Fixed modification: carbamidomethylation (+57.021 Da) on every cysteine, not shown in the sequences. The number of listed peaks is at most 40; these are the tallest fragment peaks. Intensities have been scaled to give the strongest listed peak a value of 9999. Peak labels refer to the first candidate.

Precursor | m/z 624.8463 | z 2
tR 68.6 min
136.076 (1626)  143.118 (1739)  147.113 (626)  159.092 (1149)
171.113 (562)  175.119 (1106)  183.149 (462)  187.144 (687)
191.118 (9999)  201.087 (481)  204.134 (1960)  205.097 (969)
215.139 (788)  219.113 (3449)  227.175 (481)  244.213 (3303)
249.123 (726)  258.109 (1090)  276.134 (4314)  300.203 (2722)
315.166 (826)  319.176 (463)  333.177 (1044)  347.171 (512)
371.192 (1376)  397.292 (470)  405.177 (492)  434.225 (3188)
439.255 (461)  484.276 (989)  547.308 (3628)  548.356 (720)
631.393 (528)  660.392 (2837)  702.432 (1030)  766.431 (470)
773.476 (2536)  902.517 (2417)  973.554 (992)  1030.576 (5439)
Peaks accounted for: 147.113 is y1+ +K, 204.134 is y2+ +G, 333.177 is y3+ +E, 434.225 is y4+ +T, 547.308 is y5+ +L, 660.392 is y6+ +I, 773.476 is y7+ +L, 902.517 is y8+ +E, 973.554 is y9+ +A, 1030.576 is y10+ +G, 219.113 is b2+ +AF, 276.134 is b3+ +G, 347.171 is b4+ +A, 315.166 is y3-H2O+, 191.118 is a2+, 319.176 is a4+, 187.144 is LT-CO internal, 201.087 is AE internal, 205.097 is FG internal, 215.139 is LT internal, 227.175 is LI internal, 258.109 is GAE internal, 371.192 is GAEL internal, 405.177 is FGAE internal
Leading candidate: AFGAELILTEGK - 0.99
Modified residues: none | Monoisotopic mass: 1247.6762 Da | Share of listed intensity explained: 74% | Bond coverage: 10 of 11

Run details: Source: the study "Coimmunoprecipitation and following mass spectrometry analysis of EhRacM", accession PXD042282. The sample was obtained from Entamoeba histolytica HM-1:IMSS. Experimental condition: strain: HM-1:IMSS; material: trophozoites; genotype: empty vector (pEhEx-HA mock); treatment: DSP crosslinking; medium: BIS medium; extract: anti-HA co-immunoprecipitation eluate. Proteolysis: trypsin. Mass spectrometer used: Orbitrap Fusion Lumos.